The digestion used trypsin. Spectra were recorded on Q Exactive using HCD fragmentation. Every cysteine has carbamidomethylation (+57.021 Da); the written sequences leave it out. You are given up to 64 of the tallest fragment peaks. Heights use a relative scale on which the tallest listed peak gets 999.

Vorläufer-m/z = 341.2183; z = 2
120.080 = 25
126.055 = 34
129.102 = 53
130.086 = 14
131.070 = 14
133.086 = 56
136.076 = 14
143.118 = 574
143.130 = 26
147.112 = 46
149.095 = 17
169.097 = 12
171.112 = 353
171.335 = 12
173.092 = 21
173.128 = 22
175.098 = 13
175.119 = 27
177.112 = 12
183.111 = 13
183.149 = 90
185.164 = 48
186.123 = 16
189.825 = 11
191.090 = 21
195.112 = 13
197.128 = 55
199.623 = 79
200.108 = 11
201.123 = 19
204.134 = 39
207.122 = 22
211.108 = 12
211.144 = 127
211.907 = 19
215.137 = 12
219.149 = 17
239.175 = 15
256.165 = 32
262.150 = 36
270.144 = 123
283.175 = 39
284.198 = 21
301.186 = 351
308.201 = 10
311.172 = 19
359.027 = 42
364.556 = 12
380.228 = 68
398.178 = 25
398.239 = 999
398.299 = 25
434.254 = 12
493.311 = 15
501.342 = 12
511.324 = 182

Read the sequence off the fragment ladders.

Neutral mass 680.422 Da (precursor m/z 341.2183, 2+).

y ladder from the C-terminus, baseline water + proton = 19.018:
y1 147.112: +128.094 = K
y2 204.134: +57.022 = G
y3 301.186: +97.052 = P
y4 398.239: +97.053 = P
y5 511.324: +113.085 = L/I
What is left from the last y ion to MH+: 170.11 = perhaps A + V, or G + L/I (order unknown)

From the N-terminus, the b series, with one proton (1.007) as its origin:
b2 171.112: +170.105 = perhaps A + V, or G + L/I (order unknown)
b3 284.198: +113.086 = L/I

Together the steps give <170.105>LPPGK, with each open stretch written as its mass. I and L are not distinguished.

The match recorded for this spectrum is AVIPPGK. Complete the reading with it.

170.105 Da is AV, whose residues add up to 170.106.
The whole peptide comes to 680.422 Da, against 680.422 measured.

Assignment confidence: 0.98
Explained peaks: 129.10 is y_1-H2O, 130.09 is y_1-NH3, 143.12 is a_2, 147.11 is y_1, 171.11 is b_2, 183.15 is IP-CO internal, 186.12 is y_2-H2O, 195.11 is PP internal, 199.62 is y_4 2+, 204.13 is y_2, 211.14 is IP internal, 256.17 is y_5 2+, 283.18 is y_3-H2O, 284.20 is b_3, 301.19 is y_3, 380.23 is y_4-H2O, 398.24 is y_4, 511.32 is y_5